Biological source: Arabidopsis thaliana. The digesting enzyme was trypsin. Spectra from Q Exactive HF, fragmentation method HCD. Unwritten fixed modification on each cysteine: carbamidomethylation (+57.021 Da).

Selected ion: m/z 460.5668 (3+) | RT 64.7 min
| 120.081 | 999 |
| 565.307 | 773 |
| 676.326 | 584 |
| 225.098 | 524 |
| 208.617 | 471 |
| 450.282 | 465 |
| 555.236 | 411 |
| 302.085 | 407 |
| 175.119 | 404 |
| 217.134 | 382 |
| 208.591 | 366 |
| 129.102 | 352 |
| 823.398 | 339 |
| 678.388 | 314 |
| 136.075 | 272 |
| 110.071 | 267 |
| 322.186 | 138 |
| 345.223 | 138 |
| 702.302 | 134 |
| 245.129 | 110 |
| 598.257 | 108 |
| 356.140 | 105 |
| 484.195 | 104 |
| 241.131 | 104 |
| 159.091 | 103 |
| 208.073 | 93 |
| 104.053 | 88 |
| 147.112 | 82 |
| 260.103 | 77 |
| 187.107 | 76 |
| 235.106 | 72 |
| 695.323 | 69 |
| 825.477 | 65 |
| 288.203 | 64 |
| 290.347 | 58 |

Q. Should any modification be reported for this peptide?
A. None to report.

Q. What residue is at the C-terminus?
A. That is arginine (R).

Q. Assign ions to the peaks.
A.
- y1 +R, 175.119
- y2 +F, 322.186
- y3 +K, 450.282
- y4 +D, 565.307
- y5 +I, 678.388
- y6 +F, 825.477
- b2 +SH, 225.098
- b3 +M, 356.140
- b4 +Q, 484.195
- b5 +A, 555.236
- b6 +F, 702.302
- y3-NH3 2+, 217.134
- imm. M, 104.053
- imm. H, 110.071
- imm. F, 120.081

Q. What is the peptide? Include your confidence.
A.
  SHMQAFIDKFR - 0.99